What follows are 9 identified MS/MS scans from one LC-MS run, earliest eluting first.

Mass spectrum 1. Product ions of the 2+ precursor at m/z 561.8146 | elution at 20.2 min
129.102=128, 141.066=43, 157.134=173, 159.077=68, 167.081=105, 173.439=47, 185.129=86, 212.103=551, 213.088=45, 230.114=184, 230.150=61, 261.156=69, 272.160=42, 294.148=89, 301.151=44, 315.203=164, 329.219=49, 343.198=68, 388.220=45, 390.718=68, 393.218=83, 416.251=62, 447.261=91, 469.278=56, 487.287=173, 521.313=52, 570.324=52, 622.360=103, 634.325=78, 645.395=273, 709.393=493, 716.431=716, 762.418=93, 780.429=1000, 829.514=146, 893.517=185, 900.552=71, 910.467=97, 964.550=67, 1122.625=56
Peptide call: ASAIASTKVM(+15.99)K
Match probability: 0.99
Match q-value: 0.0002
Peaks accounted for:
129.102=128 (y(1)-H2O), 141.066=43 (b(2)-H2O), 157.134=173 (internal AI-CO), 159.077=68 (b(2)), 167.081=105 (none), 173.439=47 (none), 185.129=86 (internal AI), 212.103=551 (b(3)-H2O), 213.088=45 (none), 230.114=184 (b(3)), 230.150=61 (y(2)-CH4SO), 261.156=69 (none), 272.160=42 (internal SAI), 294.148=89 (y(2)), 301.151=44 (none), 315.203=164 (a(4)), 329.219=49 (y(3)-CH4SO), 343.198=68 (b(4)), 388.220=45 (internal ASTK), 390.718=68 (y(7)++), 393.218=83 (y(3)), 416.251=62 (internal STKV), 447.261=91 (y(8)++), 469.278=56 (none), 487.287=173 (none), 521.313=52 (y(4)), 570.324=52 (none), 622.360=103 (y(5)), 634.325=78 (none), 645.395=273 (y(6)-CH4SO), 709.393=493 (y(6)), 716.431=716 (y(7)-CH4SO), 762.418=93 (y(7)-H2O), 780.429=1000 (y(7)), 829.514=146 (y(8)-CH4SO), 893.517=185 (y(8)), 900.552=71 (y(9)-CH4SO), 910.467=97 (none), 964.550=67 (y(9)), 1122.625=56 (precursor)

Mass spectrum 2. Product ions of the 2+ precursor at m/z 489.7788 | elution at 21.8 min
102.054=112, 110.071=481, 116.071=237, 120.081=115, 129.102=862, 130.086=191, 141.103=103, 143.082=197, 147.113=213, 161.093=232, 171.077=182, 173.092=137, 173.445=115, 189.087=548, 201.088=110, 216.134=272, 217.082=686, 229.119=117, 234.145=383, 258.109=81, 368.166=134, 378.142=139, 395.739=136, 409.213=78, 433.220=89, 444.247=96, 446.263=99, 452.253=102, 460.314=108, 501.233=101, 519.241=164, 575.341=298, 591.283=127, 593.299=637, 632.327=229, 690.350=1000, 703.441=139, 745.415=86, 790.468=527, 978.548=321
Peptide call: STSKDLLSK
Match probability: 0.99
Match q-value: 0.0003
Peaks accounted for:
102.054=112 (none), 110.071=481 (none), 116.071=237 (none), 120.081=115 (none), 129.102=862 (y(1)-H2O), 130.086=191 (y(1)-NH3), 141.103=103 (none), 143.082=197 (none), 147.113=213 (y(1)), 161.093=232 (a(2)), 171.077=182 (b(2)-H2O), 173.092=137 (none), 173.445=115 (none), 189.087=548 (b(2)), 201.088=110 (none), 216.134=272 (y(2)-H2O), 217.082=686 (none), 229.119=117 (none), 234.145=383 (y(2)), 258.109=81 (b(3)-H2O), 368.166=134 (none), 378.142=139 (none), 395.739=136 (y(7)++), 409.213=78 (none), 433.220=89 (none), 444.247=96 (internal SKDL), 446.263=99 (y(8)++), 452.253=102 (none), 460.314=108 (y(4)), 501.233=101 (b(5)-H2O), 519.241=164 (b(5)), 575.341=298 (y(5)), 591.283=127 (none), 593.299=637 (none), 632.327=229 (b(6)), 690.350=1000 (none), 703.441=139 (y(6)), 745.415=86 (b(7)), 790.468=527 (y(7)), 978.548=321 (precursor)

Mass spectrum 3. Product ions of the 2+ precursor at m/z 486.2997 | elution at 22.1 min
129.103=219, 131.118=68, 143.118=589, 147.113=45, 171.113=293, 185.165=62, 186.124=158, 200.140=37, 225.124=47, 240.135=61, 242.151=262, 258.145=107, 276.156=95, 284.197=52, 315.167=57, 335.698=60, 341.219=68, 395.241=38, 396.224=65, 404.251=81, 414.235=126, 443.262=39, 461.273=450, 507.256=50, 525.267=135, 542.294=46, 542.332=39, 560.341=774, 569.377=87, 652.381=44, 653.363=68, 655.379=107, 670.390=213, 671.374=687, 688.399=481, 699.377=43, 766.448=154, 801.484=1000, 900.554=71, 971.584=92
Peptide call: AVIQVGKEK
Match probability: 0.99
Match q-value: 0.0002
Peaks accounted for:
129.103=219 (y(1)-H2O), 131.118=68 (none), 143.118=589 (a(2)), 147.113=45 (y(1)), 171.113=293 (b(2)), 185.165=62 (none), 186.124=158 (internal GK), 200.140=37 (none), 225.124=47 (none), 240.135=61 (none), 242.151=262 (internal IQ), 258.145=107 (y(2)-H2O), 276.156=95 (y(2)), 284.197=52 (b(3)), 315.167=57 (internal GKE), 335.698=60 (y(6)-H2O++), 341.219=68 (internal VIQ), 395.241=38 (none), 396.224=65 (none), 404.251=81 (y(3)), 414.235=126 (internal VGKE), 443.262=39 (y(4)-H2O), 461.273=450 (y(4)), 507.256=50 (none), 525.267=135 (none), 542.294=46 (none), 542.332=39 (y(5)-H2O), 560.341=774 (y(5)), 569.377=87 (none), 652.381=44 (none), 653.363=68 (none), 655.379=107 (none), 670.390=213 (y(6)-H2O), 671.374=687 (y(6)-NH3), 688.399=481 (y(6)), 699.377=43 (none), 766.448=154 (none), 801.484=1000 (y(7)), 900.554=71 (y(8)), 971.584=92 (precursor)

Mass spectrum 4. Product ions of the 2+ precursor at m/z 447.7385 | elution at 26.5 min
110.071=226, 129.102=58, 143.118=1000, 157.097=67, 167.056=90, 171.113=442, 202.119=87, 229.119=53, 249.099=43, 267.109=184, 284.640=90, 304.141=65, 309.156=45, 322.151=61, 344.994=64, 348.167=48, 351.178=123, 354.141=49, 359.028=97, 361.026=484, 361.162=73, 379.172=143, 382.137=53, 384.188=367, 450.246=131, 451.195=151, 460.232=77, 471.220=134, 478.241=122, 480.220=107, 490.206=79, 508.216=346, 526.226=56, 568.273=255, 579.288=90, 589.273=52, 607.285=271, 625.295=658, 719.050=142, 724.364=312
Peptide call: AVVGPSHEV
Match probability: 0.99
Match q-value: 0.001
Peaks accounted for:
110.071=226 (immonium H), 129.102=58 (internal VG-CO), 143.118=1000 (a(2)), 157.097=67 (internal VG), 167.056=90 (none), 171.113=442 (b(2)), 202.119=87 (none), 229.119=53 (y(2)-H2O), 249.099=43 (internal HE-H2O), 267.109=184 (internal HE), 284.640=90 (y(5)++), 304.141=65 (internal PSH-H2O), 309.156=45 (none), 322.151=61 (internal PSH), 344.994=64 (none), 348.167=48 (none), 351.178=123 (none), 354.141=49 (internal SHE), 359.028=97 (none), 361.026=484 (none), 361.162=73 (none), 379.172=143 (internal GPSH), 382.137=53 (none), 384.188=367 (y(3)), 450.246=131 (none), 451.195=151 (internal PSHE), 460.232=77 (none), 471.220=134 (y(4)), 478.241=122 (none), 480.220=107 (none), 490.206=79 (none), 508.216=346 (none), 526.226=56 (none), 568.273=255 (y(5)), 579.288=90 (none), 589.273=52 (none), 607.285=271 (y(6)-H2O), 625.295=658 (y(6)), 719.050=142 (none), 724.364=312 (y(7))

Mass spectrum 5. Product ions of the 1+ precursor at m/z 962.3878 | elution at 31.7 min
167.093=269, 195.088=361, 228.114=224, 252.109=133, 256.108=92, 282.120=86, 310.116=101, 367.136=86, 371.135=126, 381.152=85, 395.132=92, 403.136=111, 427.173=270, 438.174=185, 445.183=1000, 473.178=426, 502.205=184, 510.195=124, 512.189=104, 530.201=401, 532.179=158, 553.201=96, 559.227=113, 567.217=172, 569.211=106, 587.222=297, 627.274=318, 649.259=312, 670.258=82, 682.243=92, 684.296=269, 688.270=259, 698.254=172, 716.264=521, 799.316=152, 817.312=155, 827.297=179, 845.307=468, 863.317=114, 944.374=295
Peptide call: YDGHGGEEV
Match probability: 0.99
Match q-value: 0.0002
Peaks accounted for:
167.093=269 (internal GH-CO), 195.088=361 (internal GH), 228.114=224 (none), 252.109=133 (internal GHG), 256.108=92 (none), 282.120=86 (none), 310.116=101 (internal DGH), 367.136=86 (internal DGHG), 371.135=126 (none), 381.152=85 (internal HGGE), 395.132=92 (none), 403.136=111 (none), 427.173=270 (none), 438.174=185 (none), 445.183=1000 (a(4)), 473.178=426 (b(4)), 502.205=184 (a(5)), 510.195=124 (none), 512.189=104 (b(5)-H2O), 530.201=401 (b(5)), 532.179=158 (none), 553.201=96 (none), 559.227=113 (a(6)), 567.217=172 (none), 569.211=106 (b(6)-H2O), 587.222=297 (b(6)), 627.274=318 (y(6)), 649.259=312 (none), 670.258=82 (none), 682.243=92 (none), 684.296=269 (y(7)), 688.270=259 (a(7)), 698.254=172 (b(7)-H2O), 716.264=521 (b(7)), 799.316=152 (y(8)), 817.312=155 (a(8)), 827.297=179 (b(8)-H2O), 845.307=468 (b(8)), 863.317=114 (none), 944.374=295 (precursor-H2O)

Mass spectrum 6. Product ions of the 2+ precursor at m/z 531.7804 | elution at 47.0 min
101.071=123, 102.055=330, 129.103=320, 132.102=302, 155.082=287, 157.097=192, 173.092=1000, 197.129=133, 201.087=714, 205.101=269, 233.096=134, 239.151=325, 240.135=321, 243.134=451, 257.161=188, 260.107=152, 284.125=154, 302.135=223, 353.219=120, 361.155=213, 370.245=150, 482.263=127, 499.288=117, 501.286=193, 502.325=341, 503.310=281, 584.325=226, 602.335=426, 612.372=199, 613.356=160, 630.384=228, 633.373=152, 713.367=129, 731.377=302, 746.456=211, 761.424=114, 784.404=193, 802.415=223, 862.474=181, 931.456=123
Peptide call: AETMQKLEL
Match probability: 0.99
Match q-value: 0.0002
Peaks accounted for:
101.071=123 (immonium Q), 102.055=330 (immonium E), 129.103=320 (none), 132.102=302 (y(1)), 155.082=287 (none), 157.097=192 (none), 173.092=1000 (a(2)), 197.129=133 (none), 201.087=714 (b(2)), 205.101=269 (internal TM-CO), 233.096=134 (internal TM), 239.151=325 (none), 240.135=321 (none), 243.134=451 (y(2)-H2O), 257.161=188 (internal QK), 260.107=152 (internal MQ), 284.125=154 (b(3)-H2O), 302.135=223 (b(3)), 353.219=120 (none), 361.155=213 (internal TMQ), 370.245=150 (internal QKL), 482.263=127 (none), 499.288=117 (internal QKLE), 501.286=193 (internal MQKL), 502.325=341 (y(4)), 503.310=281 (none), 584.325=226 (none), 602.335=426 (none), 612.372=199 (y(5)-H2O), 613.356=160 (y(5)-NH3), 630.384=228 (y(5)), 633.373=152 (none), 713.367=129 (none), 731.377=302 (none), 746.456=211 (none), 761.424=114 (y(6)), 784.404=193 (b(7)-H2O), 802.415=223 (b(7)), 862.474=181 (y(7)), 931.456=123 (b(8))

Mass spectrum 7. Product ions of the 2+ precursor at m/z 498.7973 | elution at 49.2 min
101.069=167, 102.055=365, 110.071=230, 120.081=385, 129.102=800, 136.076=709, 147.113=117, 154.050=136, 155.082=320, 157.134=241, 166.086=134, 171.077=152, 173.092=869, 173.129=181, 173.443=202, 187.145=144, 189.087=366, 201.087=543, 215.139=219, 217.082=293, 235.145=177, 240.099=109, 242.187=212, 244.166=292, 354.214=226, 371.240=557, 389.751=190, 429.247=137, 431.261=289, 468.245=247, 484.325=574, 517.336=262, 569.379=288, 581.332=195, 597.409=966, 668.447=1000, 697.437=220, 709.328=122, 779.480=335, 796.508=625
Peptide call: AEQALLPRV
Match probability: 0.99
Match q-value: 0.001
Peaks accounted for:
101.069=167 (none), 102.055=365 (immonium E), 110.071=230 (none), 120.081=385 (none), 129.102=800 (none), 136.076=709 (none), 147.113=117 (none), 154.050=136 (none), 155.082=320 (none), 157.134=241 (none), 166.086=134 (none), 171.077=152 (none), 173.092=869 (a(2)), 173.129=181 (none), 173.443=202 (none), 187.145=144 (none), 189.087=366 (none), 201.087=543 (b(2)), 215.139=219 (none), 217.082=293 (none), 235.145=177 (none), 240.099=109 (none), 242.187=212 (none), 244.166=292 (none), 354.214=226 (y(3)-NH3), 371.240=557 (y(3)), 389.751=190 (none), 429.247=137 (none), 431.261=289 (none), 468.245=247 (none), 484.325=574 (y(4)), 517.336=262 (none), 569.379=288 (none), 581.332=195 (none), 597.409=966 (y(5)), 668.447=1000 (y(6)), 697.437=220 (none), 709.328=122 (none), 779.480=335 (y(7)-NH3), 796.508=625 (y(7))

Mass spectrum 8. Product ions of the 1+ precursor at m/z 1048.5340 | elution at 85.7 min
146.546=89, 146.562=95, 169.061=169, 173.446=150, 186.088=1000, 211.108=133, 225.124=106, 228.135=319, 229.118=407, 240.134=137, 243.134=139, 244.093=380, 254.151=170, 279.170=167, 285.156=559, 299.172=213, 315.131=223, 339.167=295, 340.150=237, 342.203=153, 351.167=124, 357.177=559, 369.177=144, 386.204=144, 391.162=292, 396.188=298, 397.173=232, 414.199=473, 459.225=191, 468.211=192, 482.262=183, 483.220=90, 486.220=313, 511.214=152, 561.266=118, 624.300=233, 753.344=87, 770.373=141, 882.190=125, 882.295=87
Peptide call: GQVELNEFL
Match probability: 0.95
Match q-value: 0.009
Peaks accounted for:
146.546=89 (none), 146.562=95 (none), 169.061=169 (none), 173.446=150 (none), 186.088=1000 (b(2)), 211.108=133 (none), 225.124=106 (none), 228.135=319 (none), 229.118=407 (none), 240.134=137 (none), 243.134=139 (none), 244.093=380 (none), 254.151=170 (none), 279.170=167 (y(2)), 285.156=559 (b(3)), 299.172=213 (none), 315.131=223 (none), 339.167=295 (internal QVE-H2O), 340.150=237 (none), 342.203=153 (internal VEL), 351.167=124 (none), 357.177=559 (internal QVE), 369.177=144 (none), 386.204=144 (a(4)), 391.162=292 (internal NEF), 396.188=298 (b(4)-H2O), 397.173=232 (b(4)-NH3), 414.199=473 (b(4)), 459.225=191 (none), 468.211=192 (none), 482.262=183 (none), 483.220=90 (none), 486.220=313 (internal ELNE), 511.214=152 (none), 561.266=118 (none), 624.300=233 (b(6)-NH3), 753.344=87 (b(7)-NH3), 770.373=141 (b(7)), 882.190=125 (none), 882.295=87 (none)

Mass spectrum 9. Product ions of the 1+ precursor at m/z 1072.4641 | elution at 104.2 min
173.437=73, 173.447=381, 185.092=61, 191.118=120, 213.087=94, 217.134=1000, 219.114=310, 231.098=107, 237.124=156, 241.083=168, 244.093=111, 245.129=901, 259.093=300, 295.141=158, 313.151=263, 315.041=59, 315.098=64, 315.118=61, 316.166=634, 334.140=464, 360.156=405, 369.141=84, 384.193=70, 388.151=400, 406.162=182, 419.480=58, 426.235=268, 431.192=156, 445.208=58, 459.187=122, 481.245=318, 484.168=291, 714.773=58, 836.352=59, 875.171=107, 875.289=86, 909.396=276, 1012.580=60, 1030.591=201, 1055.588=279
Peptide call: EEFADPFAF
Match probability: 0.90
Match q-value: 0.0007
Peaks accounted for:
173.437=73 (none), 173.447=381 (none), 185.092=61 (none), 191.118=120 (none), 213.087=94 (none), 217.134=1000 (none), 219.114=310 (y(2)-H2O), 231.098=107 (a(2)), 237.124=156 (y(2)), 241.083=168 (none), 244.093=111 (none), 245.129=901 (none), 259.093=300 (b(2)), 295.141=158 (none), 313.151=263 (none), 315.041=59 (none), 315.098=64 (none), 315.118=61 (none), 316.166=634 (none), 334.140=464 (none), 360.156=405 (none), 369.141=84 (none), 384.193=70 (y(3)), 388.151=400 (none), 406.162=182 (b(3)), 419.480=58 (none), 426.235=268 (none), 431.192=156 (none), 445.208=58 (none), 459.187=122 (b(4)-H2O), 481.245=318 (y(4)), 484.168=291 (none), 714.773=58 (none), 836.352=59 (b(7)), 875.171=107 (none), 875.289=86 (none), 909.396=276 (none), 1012.580=60 (none), 1030.591=201 (none), 1055.588=279 (none)

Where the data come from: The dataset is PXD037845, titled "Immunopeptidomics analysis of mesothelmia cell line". The sample was prepared from Homo sapiens. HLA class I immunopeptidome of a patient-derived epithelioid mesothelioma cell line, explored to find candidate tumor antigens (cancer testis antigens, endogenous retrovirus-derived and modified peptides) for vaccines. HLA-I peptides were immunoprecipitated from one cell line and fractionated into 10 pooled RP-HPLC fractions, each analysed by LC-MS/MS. Take into account that no protease digestion was applied to these peptides. For these measurements the instrument was Orbitrap Fusion.